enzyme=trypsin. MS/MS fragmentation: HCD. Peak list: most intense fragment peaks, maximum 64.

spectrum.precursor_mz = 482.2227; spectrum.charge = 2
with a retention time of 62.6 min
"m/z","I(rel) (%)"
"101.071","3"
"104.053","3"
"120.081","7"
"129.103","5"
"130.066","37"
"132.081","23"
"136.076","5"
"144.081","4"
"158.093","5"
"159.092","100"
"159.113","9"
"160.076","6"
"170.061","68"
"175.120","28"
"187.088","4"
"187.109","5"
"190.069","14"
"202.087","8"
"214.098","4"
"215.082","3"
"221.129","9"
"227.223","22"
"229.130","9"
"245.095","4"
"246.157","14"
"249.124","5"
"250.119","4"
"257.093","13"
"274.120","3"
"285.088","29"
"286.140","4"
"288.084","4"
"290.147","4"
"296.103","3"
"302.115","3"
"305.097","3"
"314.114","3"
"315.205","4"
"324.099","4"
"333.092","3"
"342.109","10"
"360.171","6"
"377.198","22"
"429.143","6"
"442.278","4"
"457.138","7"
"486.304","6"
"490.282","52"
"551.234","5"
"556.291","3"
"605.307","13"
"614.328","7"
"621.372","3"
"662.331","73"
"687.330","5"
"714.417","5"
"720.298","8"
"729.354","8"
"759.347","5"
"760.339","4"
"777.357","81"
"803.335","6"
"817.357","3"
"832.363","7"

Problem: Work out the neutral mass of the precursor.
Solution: That works out to 962.431 Da: (m/z − 1.00728) × 2.

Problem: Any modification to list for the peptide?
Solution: No modifications to list.

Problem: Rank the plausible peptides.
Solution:
- WDGDLMAR	99%

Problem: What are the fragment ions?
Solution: {"159.092": "imm W", "777.357": "y7", "662.331": "y6", "490.282": "y4", "175.120": "y1", "377.198": "y3", "246.157": "y2", "605.307": "y5", "229.130": "y2-NH3", "360.171": "y3-NH3", "759.347": "y7-H2O", "158.093": "y1-NH3", "286.140": "int GDL", "288.084": "int DGD", "760.339": "y7-NH3", "104.053": "imm M", "274.120": "a2", "302.115": "b2"}

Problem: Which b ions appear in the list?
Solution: b2.

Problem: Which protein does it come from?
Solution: Macrophage-capping protein (scin, Q1LYK7), residues 718 to 725.

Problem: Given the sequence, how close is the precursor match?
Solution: Computed m/z 482.2213, giving +3.0 ppm error.